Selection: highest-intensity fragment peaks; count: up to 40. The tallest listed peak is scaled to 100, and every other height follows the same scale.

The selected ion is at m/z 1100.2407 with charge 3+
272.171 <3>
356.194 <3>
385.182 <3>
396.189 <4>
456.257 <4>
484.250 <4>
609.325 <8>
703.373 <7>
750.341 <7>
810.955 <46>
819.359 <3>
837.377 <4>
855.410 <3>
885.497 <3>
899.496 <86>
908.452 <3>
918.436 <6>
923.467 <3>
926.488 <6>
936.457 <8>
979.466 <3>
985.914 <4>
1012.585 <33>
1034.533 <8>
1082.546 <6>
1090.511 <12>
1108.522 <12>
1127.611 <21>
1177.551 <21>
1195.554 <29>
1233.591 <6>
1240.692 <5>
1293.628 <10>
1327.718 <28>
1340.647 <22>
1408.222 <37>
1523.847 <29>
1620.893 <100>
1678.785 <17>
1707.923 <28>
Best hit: AQGGAVPEASEVHSVTASPPVSLDIPVSSVAPSR
Confidence: 0.90
Explained intensity: 72% | Backbone bonds with an ion: 12 of 33 | Organism: Toxoplasma gondii | Order not shown by the fragments: A1-A5, P7-H13, S14-A17, P20-V21, P26-V27, S28-R34
Fragment matches: 385.182: b5; 456.257: a6; 484.250: b6; 609.325: PPVSLD internal; 703.373: y7; 810.955: y16++; 899.496: y9; 979.466: b11-H2O; 1012.585: y10; 1127.611: y11; 1233.591: b13; 1240.692: y12; 1327.718: y13; 1408.222: y28++; 1523.847: y15; 1620.893: y16; 1678.785: b18; 1707.923: y17

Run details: Species in the dataset: Homo sapiens and Toxoplasma gondii RH. Sample conditions: strain: RH AP2XII-1 mAID / AP2XI-2 mAID; material: infected human foreskin fibroblast cells; genotype: AP2XII-1 and AP2XI-2 conditional double knockdown (auxin-inducible degron); treatment: indole-3-acetic acid (AP2 depletion); time: 48 h; medium: DMEM with 10% fetal bovine serum. Peptides were generated by digestion with trypsin. Spectrometer: Q Exactive HF.